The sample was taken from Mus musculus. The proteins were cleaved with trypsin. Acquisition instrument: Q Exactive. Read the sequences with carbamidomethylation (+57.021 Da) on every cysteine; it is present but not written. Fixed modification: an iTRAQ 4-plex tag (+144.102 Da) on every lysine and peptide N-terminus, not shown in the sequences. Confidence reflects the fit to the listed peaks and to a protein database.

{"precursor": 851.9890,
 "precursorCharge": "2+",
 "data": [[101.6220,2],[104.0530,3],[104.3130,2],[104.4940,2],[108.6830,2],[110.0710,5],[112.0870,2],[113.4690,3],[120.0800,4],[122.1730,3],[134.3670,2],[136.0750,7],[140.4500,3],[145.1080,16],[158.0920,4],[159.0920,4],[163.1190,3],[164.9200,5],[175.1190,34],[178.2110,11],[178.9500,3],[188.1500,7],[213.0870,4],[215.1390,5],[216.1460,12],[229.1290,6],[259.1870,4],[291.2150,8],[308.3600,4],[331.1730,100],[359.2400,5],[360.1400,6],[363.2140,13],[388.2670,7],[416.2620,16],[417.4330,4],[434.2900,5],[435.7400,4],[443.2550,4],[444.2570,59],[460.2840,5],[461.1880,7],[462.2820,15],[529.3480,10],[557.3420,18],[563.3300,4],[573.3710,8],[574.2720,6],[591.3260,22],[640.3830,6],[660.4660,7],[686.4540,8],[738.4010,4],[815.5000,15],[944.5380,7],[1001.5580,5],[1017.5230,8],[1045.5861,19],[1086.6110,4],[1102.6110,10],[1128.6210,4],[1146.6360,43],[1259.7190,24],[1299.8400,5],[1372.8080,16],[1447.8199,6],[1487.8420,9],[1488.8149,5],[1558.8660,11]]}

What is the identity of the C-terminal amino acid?
Arginine, symbol R.

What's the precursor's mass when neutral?
Mass (neutral) 1701.963 Da, computed as (m/z − 1.00728) × 2.

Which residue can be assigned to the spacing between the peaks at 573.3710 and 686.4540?
Gap 113.0830: leucine or isoleucine (L/I), residue mass 113.0841.

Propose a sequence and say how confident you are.
ADLLTTEEILTLAR (99%)

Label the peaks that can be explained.
112.0870  imm. R-NH3
145.1080  cleaved tag
158.0920  y1-NH3
175.1190  y1
188.1500  a1
215.1390  int LT
216.1460  b1
229.1290  y2-NH3
331.1730  b2
359.2400  y3
360.1400  int TEE
416.2620  a3
444.2570  b3
460.2840  y4
461.1880  int TTEE
529.3480  a4
557.3420  b4
573.3710  y5
640.3830  b5-H2O
686.4540  y6
815.5000  y7
944.5380  y8
1017.5230  b8
1045.5861  y9
1128.6210  y10-H2O
1146.6360  y10
1259.7190  y11
1372.8080  y12
1487.8420  y13

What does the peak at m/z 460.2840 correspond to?
The signal at m/z 460.2840 corresponds to y4, namely the last 4 residues (TLAR), charge 1+.

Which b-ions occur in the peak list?
b1, b2, b3, b4 and b8.

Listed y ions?
y1, y3, y4, y5, y6, y7, y8, y9, y10, y11, y12 and y13.

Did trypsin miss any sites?
No, none.